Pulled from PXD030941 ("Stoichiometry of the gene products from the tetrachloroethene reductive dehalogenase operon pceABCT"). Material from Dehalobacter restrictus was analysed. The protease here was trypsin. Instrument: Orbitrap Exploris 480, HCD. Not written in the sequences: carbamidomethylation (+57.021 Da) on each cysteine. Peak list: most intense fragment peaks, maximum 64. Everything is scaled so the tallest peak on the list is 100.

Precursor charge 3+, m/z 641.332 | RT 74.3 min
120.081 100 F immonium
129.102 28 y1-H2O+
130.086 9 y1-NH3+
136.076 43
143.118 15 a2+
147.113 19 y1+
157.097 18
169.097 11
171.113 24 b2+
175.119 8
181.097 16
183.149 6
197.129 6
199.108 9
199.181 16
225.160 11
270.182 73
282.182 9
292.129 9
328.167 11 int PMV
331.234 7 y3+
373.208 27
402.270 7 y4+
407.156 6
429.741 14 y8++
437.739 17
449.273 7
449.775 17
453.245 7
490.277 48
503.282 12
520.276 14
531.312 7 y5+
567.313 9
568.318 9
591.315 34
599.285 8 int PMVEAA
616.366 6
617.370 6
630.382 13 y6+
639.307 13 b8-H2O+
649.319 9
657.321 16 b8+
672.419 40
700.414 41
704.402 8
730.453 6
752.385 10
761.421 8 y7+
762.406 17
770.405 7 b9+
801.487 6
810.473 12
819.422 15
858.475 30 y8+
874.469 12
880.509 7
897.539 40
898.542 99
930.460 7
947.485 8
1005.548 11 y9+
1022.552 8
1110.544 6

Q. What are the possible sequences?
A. LGEGTGAALM[Oxidation]FPMVEAALK 99%
Likely interfering peptide: RFSVPIPTFIIEFPEK [z=3] - y3+ 373.208; b4+ 490.277; y4+ 520.276; y5+ 649.319; b6+ 700.414; y6+ 762.406; y8+ 1022.552